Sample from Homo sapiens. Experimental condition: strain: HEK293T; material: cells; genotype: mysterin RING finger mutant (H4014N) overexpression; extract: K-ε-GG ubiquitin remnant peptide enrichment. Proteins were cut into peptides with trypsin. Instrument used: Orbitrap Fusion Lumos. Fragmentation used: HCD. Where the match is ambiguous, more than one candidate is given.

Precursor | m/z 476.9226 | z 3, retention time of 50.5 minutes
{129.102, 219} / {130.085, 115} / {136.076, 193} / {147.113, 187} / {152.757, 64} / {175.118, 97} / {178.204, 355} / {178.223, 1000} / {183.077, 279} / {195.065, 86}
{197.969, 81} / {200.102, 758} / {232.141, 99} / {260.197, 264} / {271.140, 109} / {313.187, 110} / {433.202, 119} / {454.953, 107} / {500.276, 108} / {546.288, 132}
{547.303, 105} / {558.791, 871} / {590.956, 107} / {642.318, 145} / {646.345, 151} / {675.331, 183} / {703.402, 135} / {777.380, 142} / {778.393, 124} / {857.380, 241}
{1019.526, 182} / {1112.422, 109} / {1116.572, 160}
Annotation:
147.113 y1
260.197 y2
646.345 y5
777.380 y6
1019.526 y7
1116.572 y8
558.791 y8(2+)
200.102 b2
313.187 b3
129.102 y1-18
130.085 y1-17
500.276 y4-17
183.077 b2-17
857.380 internal-PK(+114.04)MEQE
Possible sequences: {"AQIPK(+114.04)MEQELK": 0.99}
PTMs: a diglycine remnant of ubiquitin on K5
Chemical formula: C61H105N17O20S
Monoisotopic mass: 1427.7442 Da
Precursor error: +1.2 ppm
Matched intensity: 53%
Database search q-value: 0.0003
From protein: DCN1-like protein 1 (DCUN1D1, Q96GG9)
Protein positions: 139-149
Organism: Homo sapiens
Precursor neutral mass: 1427.746 Da
Order not fixed by the main ion series: A1-Q2, E7-E9